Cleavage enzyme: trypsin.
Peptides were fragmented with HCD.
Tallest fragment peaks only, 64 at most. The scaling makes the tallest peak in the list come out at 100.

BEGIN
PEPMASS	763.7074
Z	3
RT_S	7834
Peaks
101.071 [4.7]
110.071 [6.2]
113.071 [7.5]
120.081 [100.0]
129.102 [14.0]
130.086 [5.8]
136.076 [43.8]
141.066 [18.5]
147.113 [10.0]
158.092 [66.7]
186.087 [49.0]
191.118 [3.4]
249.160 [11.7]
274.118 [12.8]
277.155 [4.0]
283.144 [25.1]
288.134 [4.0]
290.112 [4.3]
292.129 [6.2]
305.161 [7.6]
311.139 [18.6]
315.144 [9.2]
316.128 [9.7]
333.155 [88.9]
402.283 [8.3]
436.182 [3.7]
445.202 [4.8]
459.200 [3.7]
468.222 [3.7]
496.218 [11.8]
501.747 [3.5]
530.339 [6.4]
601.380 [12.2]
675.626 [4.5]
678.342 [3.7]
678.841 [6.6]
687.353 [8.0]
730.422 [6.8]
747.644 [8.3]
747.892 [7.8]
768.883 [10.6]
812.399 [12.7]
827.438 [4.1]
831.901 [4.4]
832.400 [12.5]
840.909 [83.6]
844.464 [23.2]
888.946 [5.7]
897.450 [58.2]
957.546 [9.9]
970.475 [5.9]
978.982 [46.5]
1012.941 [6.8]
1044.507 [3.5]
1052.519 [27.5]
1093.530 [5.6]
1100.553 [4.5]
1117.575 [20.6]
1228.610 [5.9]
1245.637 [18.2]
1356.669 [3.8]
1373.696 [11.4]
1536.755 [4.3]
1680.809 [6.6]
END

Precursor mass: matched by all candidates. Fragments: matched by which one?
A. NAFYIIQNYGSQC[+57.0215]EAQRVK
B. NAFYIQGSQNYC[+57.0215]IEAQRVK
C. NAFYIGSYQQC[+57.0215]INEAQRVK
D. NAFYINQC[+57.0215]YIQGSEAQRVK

Choice C (NAFYIGSYQQC[+57.0215]INEAQRVK). b and y ions that find a matching peak: 13 for A, 13 for B, 22 for C and 13 for D.

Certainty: 99%
Ions assigned: 147.113 y1, 402.283 y3, 530.339 y4, 601.380 y5, 730.422 y6, 844.464 y7, 957.546 y8, 1117.575 y9, 1245.637 y10, 1373.696 y11, 687.353 y11^2, 1536.755 y12, 768.883 y12^2, 812.399 y13^2, 1680.809 y14, 840.909 y14^2, 897.450 y15^2, 978.982 y16^2, 1052.519 y17^2, 186.087 b2, 333.155 b3, 496.218 b4, 129.102 y1-H2O, 130.086 y1-NH3, 827.438 y7-NH3, 1100.553 y9-NH3, 1228.610 y10-NH3, 1356.669 y11-NH3, 678.342 y11-H2O^2, 678.841 y11-NH3^2, 831.901 y14-H2O^2, 832.400 y14-NH3^2, 888.946 y15-NH3^2, 970.475 y16-NH3^2, 315.144 b3-H2O, 316.128 b3-NH3, 158.092 a2, 305.161 a3, 468.222 a4, 249.160 internal-YI-CO, 277.155 internal-YI, 283.144 internal-FY-CO, 292.129 internal-YQ, 311.139 internal-FY, 436.182 internal-GSYQ, 101.071 imm Q, 120.081 imm F, 136.076 imm Y